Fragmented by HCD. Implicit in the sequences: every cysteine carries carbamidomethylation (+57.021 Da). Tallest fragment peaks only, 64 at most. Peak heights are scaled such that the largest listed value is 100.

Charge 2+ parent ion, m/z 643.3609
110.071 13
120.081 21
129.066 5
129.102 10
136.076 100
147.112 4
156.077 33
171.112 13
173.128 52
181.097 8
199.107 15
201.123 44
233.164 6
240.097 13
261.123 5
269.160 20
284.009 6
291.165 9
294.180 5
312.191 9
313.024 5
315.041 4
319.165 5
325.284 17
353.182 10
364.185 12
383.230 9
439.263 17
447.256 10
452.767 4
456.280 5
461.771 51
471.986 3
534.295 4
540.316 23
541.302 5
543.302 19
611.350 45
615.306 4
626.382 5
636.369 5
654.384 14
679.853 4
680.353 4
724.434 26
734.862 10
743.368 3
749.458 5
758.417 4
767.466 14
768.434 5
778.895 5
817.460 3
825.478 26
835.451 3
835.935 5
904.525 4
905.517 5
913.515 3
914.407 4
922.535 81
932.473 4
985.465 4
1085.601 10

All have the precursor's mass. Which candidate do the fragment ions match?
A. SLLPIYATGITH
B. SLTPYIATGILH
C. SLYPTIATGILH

(C)

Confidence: near certain
Fragment annotation: 156.077 -> y1 +H, 269.160 -> y2 +L, 439.263 -> y4 +GI, 540.316 -> y5 +T, 611.350 -> y6 +A, 724.434 -> y7 +I, 825.478 -> y8 +T, 922.535 -> y9 +P, 461.771 -> y9++, 1085.601 -> y10 +Y, 543.302 -> y10++, 201.123 -> b2 +SL, 364.185 -> b3 +Y, 904.525 -> y9-H2O, 452.767 -> y9-H2O++, 534.295 -> y10-H2O++, 173.128 -> a2, 171.112 -> internal GI, 181.097 -> internal PT-H2O, 199.107 -> internal PT, 261.123 -> internal YP, 294.180 -> internal PTI-H2O, 312.191 -> internal PTI, 383.230 -> internal PTIA, 541.302 -> internal PTIATG, 110.071 -> immonium H, 136.076 -> immonium Y